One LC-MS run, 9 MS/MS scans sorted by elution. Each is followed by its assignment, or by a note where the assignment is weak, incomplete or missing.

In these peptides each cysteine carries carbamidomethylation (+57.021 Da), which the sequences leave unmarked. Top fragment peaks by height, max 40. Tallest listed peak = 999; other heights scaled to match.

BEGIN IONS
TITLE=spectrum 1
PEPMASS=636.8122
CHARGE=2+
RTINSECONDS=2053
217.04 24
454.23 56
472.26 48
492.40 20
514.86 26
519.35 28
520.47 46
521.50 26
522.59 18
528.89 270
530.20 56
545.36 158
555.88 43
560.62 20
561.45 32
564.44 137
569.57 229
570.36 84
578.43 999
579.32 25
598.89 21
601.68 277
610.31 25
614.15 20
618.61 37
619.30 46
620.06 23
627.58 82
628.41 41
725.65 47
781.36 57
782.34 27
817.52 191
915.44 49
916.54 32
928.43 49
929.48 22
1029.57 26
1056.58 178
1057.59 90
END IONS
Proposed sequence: NEITHADFQVV (confidence 0.99)
Ions assigned:
y2: 217.04
y4: 492.40
b9(2+): 528.89
b10(2+): 578.43
parent-H2O(2+): 627.58
b7: 781.36
b7 13C: 782.34
b8: 928.43
b8 13C: 929.48
y9: 1029.57
b9: 1056.58
b9 13C: 1057.59

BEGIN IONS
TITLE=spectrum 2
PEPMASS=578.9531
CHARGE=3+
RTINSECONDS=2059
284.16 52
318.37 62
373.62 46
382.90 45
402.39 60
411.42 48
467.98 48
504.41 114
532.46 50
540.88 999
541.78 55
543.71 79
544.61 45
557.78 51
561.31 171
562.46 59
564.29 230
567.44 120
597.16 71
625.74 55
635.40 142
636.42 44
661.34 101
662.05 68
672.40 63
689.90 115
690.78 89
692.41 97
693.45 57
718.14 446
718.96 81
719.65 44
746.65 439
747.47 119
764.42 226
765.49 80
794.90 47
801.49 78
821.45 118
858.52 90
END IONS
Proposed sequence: no peptide assigned

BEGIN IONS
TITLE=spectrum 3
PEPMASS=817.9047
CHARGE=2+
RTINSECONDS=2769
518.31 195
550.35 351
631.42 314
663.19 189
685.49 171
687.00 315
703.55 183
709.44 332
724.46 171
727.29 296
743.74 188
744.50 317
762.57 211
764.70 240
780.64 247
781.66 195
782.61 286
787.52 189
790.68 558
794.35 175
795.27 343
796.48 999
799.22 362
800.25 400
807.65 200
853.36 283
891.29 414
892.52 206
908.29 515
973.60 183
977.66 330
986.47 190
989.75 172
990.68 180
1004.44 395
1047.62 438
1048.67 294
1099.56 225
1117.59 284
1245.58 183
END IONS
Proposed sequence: IATVGDAVNYIQNQQ(+0.98) (confidence 0.65) or IATVGDAVNYIQNQ(+0.98)Q (confidence 0.15) or IATVGDAVNYIQN(+0.98)QQ (confidence 0.10)
Ions assigned for the leading candidate:
y4: 518.31
y5: 631.42
b8: 727.29
y6: 794.35
y7: 908.29
b10-H2O: 986.47
b10: 1004.44
b11-H2O: 1099.56
b11: 1117.59
b12: 1245.58

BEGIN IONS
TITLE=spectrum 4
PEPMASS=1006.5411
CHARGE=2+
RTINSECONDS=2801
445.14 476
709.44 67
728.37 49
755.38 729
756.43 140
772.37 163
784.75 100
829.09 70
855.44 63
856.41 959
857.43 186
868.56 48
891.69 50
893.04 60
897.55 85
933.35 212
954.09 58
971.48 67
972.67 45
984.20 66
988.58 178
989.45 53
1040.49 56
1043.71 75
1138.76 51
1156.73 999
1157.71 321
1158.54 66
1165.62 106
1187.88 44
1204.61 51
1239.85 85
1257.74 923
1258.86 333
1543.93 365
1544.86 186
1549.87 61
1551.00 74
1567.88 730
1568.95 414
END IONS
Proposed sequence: ELLIPRSYAITPNVPEAE (confidence 0.99)
Ions assigned:
y4: 445.14
y7: 755.38
y7 13C: 756.43
y14(2+): 772.37
b14(2+): 784.75
y15(2+): 829.09
y8: 856.41
y8 13C: 857.43
b16(2+): 897.55
b17(2+) or y17-H2O(2+): 933.35
y10: 1040.49
b9: 1043.71
b10-H2O: 1138.76
b10: 1156.73
b10 13C: 1157.71
b11-H2O: 1239.85
b11: 1257.74
b11 13C: 1258.86
y14: 1543.93
y14 13C: 1544.86
b14-H2O: 1549.87
b14-NH3: 1551.00
b14: 1567.88
b14 13C: 1568.95

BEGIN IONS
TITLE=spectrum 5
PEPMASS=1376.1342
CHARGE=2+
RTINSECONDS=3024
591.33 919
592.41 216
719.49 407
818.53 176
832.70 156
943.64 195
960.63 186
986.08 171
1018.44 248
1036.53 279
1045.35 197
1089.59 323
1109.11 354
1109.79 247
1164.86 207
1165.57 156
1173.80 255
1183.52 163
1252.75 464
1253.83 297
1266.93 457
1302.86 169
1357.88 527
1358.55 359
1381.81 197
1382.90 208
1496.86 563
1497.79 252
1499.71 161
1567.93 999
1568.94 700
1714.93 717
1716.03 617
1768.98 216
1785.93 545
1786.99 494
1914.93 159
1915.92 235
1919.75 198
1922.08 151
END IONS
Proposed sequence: SMWEGASSEAFADQ(+0.98)YEQLKPSFIK picked at isotope +1 (confidence 0.90)
Ions assigned:
y5 or b5: 591.33
y6: 719.49
y7: 832.70
y8-NH3: 943.64
y8: 960.63
b10-H2O: 1018.44
b10: 1036.53
y18(2+): 1045.35
y9: 1089.59
y20(2+): 1109.11
b11-H2O: 1165.57
y21(2+): 1173.80
b11: 1183.52
y10: 1252.75
y10 13C: 1253.83
y22(2+): 1266.93
b23(2+): 1302.86
y11: 1381.81
y11 13C: 1382.90
y12: 1496.86
y12 13C: 1497.79
y13: 1567.93
y13 13C: 1568.94
y14: 1714.93
y14 13C: 1716.03
y15-NH3: 1768.98
y15: 1785.93
y15 13C: 1786.99
y16: 1914.93

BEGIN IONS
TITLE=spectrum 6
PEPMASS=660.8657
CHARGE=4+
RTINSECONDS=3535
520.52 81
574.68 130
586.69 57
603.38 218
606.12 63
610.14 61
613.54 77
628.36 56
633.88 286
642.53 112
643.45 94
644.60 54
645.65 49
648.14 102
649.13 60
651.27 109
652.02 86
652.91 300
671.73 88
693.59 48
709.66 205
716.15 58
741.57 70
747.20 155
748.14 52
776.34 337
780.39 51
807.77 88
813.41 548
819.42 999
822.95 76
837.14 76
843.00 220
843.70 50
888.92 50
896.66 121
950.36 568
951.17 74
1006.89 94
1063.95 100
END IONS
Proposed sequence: LAESLNLPLEQIMHMPQHILLAK picked at isotope +1 (confidence 0.90)
Ions assigned:
b6: 628.36
y16(3+): 633.88
y17(3+): 671.73
y18(3+): 709.66
y19(3+): 747.20
y20(3+): 776.34
y13(2+): 780.39
y21(3+): 819.42
y22(3+): 843.00
y16(2+): 950.36
y17(2+): 1006.89
y18(2+): 1063.95

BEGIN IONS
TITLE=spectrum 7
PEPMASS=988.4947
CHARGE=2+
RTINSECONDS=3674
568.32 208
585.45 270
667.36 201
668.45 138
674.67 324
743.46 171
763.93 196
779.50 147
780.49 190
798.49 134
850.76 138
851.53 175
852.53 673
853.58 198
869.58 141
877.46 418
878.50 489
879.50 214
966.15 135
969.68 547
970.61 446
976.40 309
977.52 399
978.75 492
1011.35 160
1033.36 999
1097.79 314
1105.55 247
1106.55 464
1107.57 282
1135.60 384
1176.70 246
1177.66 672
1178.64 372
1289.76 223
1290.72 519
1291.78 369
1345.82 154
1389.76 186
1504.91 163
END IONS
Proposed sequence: unidentified

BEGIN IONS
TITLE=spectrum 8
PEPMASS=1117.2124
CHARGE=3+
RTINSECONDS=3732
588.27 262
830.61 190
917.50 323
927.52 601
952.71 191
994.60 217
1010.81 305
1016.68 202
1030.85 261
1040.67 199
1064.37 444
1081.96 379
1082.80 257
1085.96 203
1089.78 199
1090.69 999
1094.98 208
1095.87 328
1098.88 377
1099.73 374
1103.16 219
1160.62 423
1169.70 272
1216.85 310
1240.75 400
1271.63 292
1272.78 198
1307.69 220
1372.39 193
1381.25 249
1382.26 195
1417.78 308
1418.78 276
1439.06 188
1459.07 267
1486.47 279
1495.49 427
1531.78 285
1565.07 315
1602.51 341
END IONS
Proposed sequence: DLGFNTLLERLGEDSAEAEQDQSLEDINVK picked at isotope +1 (confidence 0.90)
Ions assigned:
y5: 588.27
y7: 830.61
y8: 917.50
y18(2+): 1010.81
b19(2+) or y19-NH3(2+): 1030.85
b20-H2O(2+): 1085.96
b20(2+): 1094.98
y20(2+): 1095.87
y10: 1160.62
b22(2+): 1216.85
y11-NH3: 1271.63
b24-H2O(2+): 1307.69
b25-H2O(2+): 1372.39
b25(2+): 1381.25
y12: 1417.78
y12 13C: 1418.78
b26(2+): 1439.06
y26(2+): 1459.07
b27-H2O(2+): 1486.47
b27(2+): 1495.49

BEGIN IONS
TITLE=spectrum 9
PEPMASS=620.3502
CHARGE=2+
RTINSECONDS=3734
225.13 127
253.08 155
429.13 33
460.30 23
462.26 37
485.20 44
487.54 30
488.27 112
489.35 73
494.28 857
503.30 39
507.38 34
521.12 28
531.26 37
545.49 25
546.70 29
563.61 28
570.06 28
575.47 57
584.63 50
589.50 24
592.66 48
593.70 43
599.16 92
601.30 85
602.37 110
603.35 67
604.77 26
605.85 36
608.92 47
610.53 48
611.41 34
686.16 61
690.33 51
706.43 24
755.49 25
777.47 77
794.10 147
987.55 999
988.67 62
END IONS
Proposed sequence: (+26.02)-LLPLSDLGSGGGK (confidence 0.30)
Ions assigned:
a2: 225.13
b2: 253.08
y6: 462.26
y11(2+): 494.28
y7: 575.47
y8: 690.33
y9: 777.47
y11: 987.55
y11 13C: 988.67

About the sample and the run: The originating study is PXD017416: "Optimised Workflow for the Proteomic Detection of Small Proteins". Sample: Bacillus subtilis subsp. subtilis str. 168. It compares small protein enrichment on small-pore solid phase material, alternative proteases to trypsin (Lys-C, Arg-C, chymotrypsin) and a proteogenomic search database, and applies the protocol to cells grown under 14 conditions. Protease used: trypsin. Precursor fragmentation: CID. Fragment m/z values are accurate only to about 0.5.